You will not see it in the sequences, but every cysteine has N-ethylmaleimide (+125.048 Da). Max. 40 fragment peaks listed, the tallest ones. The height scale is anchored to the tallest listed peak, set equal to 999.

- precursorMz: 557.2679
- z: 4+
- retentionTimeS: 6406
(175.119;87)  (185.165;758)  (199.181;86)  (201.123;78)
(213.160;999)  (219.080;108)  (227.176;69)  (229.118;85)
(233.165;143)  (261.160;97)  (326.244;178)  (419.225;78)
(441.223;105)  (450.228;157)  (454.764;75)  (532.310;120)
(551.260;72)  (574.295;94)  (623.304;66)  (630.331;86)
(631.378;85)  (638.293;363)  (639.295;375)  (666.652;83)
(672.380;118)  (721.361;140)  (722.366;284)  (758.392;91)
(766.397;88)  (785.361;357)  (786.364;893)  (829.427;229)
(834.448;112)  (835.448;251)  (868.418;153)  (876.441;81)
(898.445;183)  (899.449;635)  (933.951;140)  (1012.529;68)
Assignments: y4 = 419.225; y5 +L = 532.310; y6 +V = 631.378; y14++ = 766.397; y16++ +GY = 876.441; y17++ +D = 933.951; y18+++ +M = 666.652; b2 +ID = 229.118; a2 = 201.123
First choice: IDMDGYEAAKHNSYVLSQGK
Est. probability: 0.90
Modifications: none | Elemental formula: C96H148N26O33S | Calculated mass: 2225.0423 Da | Precursor error: +0.1 ppm | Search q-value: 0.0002 | Order not fixed by the main ion series: I1-D2, G5-Y6, E7-Y14, S17-K20
Further peaks fit a co-eluting peptide: VLIFSQM(+15.99)TR, charge 2, m/z 555.80; its peaks: y1 = 175.119; b2 = 213.160; b3 = 326.244; y4 = 551.260; y5 = 638.293; y6 = 785.361; y7 = 898.445

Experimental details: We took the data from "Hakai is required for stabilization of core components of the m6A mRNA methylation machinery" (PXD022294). Sample source (organism): Drosophila melanogaster. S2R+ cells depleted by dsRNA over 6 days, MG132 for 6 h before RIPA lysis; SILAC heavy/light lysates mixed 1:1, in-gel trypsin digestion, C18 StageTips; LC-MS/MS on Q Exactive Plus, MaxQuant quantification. Conditions of this sample: strain: S2R+; material: cells; genotype: control knockdown (lacZ dsRNA). Peptides were generated by digestion with trypsin. Acquired on Q Exactive Plus with HCD.